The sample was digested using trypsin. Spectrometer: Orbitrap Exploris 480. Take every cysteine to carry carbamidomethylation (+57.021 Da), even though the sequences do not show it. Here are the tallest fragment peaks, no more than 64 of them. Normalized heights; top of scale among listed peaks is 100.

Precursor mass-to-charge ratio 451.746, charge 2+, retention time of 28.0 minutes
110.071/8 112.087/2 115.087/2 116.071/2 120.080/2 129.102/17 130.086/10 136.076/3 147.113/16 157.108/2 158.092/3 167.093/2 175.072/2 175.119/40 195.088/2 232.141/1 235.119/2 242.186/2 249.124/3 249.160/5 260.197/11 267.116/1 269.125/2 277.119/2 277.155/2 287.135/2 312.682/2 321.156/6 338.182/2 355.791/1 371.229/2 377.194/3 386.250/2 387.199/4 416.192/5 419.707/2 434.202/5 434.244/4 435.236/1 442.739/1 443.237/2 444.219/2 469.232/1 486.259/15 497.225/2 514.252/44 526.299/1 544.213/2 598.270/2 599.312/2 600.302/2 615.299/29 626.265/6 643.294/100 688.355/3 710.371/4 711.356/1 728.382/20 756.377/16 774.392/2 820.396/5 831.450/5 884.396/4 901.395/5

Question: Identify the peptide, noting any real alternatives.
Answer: RGYHEIK
P(correct): 0.85

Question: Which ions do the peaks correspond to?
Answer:
643.294: b5
514.252: b4
615.299: a5
728.382: a6
129.102: y1-H2O
147.113: y1
756.377: b6
486.259: a4
260.197: y2
130.086: y1-NH3
110.071: imm(H)
626.265: b5-NH3
136.076: imm(Y)
377.194: b3
371.229: y3-H2O
497.225: b4-NH3
112.087: imm(R-NH3)
443.237: prec-NH3++
242.186: y2-H2O
526.299: y4
442.739: prec-H2O++

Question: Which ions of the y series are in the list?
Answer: y1, y2 and y4.